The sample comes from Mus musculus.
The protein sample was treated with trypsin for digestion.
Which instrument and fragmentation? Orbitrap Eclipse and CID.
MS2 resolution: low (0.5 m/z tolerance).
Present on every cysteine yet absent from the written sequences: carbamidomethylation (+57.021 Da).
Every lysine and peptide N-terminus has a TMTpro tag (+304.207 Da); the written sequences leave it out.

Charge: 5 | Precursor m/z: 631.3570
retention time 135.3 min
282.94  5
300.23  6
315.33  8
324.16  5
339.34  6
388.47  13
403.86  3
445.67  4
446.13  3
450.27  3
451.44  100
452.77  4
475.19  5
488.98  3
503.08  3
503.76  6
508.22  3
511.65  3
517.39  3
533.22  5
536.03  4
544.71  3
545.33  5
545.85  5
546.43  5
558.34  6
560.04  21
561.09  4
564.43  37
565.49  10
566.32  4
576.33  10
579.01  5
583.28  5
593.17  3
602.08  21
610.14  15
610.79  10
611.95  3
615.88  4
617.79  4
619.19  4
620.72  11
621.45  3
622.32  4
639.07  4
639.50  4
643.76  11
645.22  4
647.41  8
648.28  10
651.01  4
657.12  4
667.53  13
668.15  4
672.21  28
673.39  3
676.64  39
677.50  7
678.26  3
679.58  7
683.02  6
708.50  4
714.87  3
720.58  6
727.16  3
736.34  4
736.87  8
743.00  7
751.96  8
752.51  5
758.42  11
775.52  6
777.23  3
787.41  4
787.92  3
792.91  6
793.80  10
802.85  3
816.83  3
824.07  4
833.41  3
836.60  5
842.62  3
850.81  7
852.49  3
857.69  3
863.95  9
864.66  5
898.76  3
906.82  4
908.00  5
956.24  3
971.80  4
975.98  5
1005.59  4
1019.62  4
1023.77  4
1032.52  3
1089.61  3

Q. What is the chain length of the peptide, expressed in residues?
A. 25 amino acid residues.

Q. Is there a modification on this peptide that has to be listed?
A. Nope.

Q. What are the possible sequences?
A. {"VATAQDDITGDGTTSNVLIIGELLK": "high, 99%"}

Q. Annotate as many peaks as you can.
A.
451.44,y1
564.43,y2
560.04,b8^2
602.08,y8^2
388.47,b5^2
758.42,b5-NH3
565.49,y2 13C
576.33,b3
647.41,b4
775.52,b5
558.34,b3-H2O
1005.59,b7

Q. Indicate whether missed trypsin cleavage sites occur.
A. No.

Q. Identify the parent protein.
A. T-complex protein 1 subunit zeta (Cct6a, P80317), residues 80 to 104.

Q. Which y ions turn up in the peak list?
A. y1, y2 and y8.